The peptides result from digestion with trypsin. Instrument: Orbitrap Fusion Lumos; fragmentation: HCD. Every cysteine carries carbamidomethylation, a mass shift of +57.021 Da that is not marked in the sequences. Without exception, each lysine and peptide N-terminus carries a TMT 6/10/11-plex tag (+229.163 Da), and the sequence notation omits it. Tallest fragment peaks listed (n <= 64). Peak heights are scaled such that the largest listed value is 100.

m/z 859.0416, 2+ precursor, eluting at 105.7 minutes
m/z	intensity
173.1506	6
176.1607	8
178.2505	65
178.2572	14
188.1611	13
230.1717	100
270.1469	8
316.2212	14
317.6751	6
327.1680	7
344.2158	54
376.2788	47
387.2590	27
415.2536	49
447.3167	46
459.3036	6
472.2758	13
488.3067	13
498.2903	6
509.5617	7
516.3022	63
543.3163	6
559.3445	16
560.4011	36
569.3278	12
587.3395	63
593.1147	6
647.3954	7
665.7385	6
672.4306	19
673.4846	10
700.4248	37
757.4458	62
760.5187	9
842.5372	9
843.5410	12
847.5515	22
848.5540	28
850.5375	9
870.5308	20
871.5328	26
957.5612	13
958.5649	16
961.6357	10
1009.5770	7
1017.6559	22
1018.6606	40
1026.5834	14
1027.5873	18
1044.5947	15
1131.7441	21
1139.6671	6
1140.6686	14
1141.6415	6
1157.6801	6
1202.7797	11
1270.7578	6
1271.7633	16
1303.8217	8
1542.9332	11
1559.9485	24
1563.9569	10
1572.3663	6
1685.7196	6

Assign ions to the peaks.
y1 376.2788
y2 447.3167
y3 560.4011
y4 673.4846
y5 760.5187
y6 847.5515
y8 1017.6559
b1 344.2158
b2 415.2536
b3 516.3022
b4 587.3395
b5 700.4248
b6 757.4458
b7 870.5308
b8 957.5612
b9 1044.5947
b10 1157.6801
b11 1270.7578
b3-18 498.2903
b4-18 569.3278
b9-18 1026.5834
b10-18 1139.6671
a1 316.2212
a2 387.2590
a3 488.3067
a4 559.3445
a5 672.4306
a7 842.5372
tag ion 230.1717
b8 iso1 958.5649

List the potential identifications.
- NATALGISSILAK, 0.99

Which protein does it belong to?
Polysaccharide biosynthesis protein (Dhaf_4497, B8FWK0), residues 9 to 21.

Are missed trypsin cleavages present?
No, none.

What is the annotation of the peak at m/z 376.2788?
m/z 376.2788 is assigned as y1, that is, the last residue (K), charge 1+.

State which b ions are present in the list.
b1, b2, b3, b4, b5, b6, b7, b8, b9, b10 and b11.